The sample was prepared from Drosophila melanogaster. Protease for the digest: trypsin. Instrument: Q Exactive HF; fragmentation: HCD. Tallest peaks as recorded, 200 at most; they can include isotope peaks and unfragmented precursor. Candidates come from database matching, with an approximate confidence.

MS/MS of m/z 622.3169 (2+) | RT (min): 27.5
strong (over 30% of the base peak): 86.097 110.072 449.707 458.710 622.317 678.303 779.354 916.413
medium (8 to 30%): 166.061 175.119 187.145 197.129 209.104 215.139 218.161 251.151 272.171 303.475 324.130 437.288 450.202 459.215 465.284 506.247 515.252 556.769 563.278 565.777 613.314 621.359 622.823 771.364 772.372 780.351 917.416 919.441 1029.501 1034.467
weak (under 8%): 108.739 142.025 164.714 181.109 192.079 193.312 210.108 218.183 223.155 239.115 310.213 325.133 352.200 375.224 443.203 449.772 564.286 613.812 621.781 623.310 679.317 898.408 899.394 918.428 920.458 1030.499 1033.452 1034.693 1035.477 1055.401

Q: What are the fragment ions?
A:
  175.12 y1 +R
  563.28 y5
  678.30 y6 +D
  779.35 y7 +T
  916.41 y8 +H
  458.71 y8 2+
  1029.50 y9 +L
  515.25 y9 2+
  565.78 y10 2+ +T
  215.14 b2 +IT
  465.28 b4 +LH
  898.41 y8-H2O
  899.39 y8-NH3
  449.71 y8-H2O 2+
  450.20 y8-NH3 2+
  506.25 y9-H2O 2+
  556.77 y10-H2O 2+
  197.13 b2-H2O
  310.21 b3-H2O
  187.15 a2
  437.29 a4
  613.31 precursor-H2O 2+
  622.32 precursor 2+
  223.16 internal LH-CO
  239.12 internal HT
  251.15 internal LH
  352.20 internal TLH
  86.10 Imm-L/I
  110.07 Imm-H
  459.22 y8 2+ isotope
  564.29 y5 isotope
  613.81 precursor-H2O 2+ isotope
  622.82 precursor 2+ isotope
  780.35 y7 isotope
  917.42 y8 isotope
  1030.50 y9 isotope

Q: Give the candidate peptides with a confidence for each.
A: ITLHTDSTAER 99%

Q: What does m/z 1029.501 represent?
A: mz=1029.501; ion=y9; description=the last 9 residues (LHTDSTAER), charge 1+

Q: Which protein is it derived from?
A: GCS light chain (Gclm, Q9VCW6), residues 39 to 49.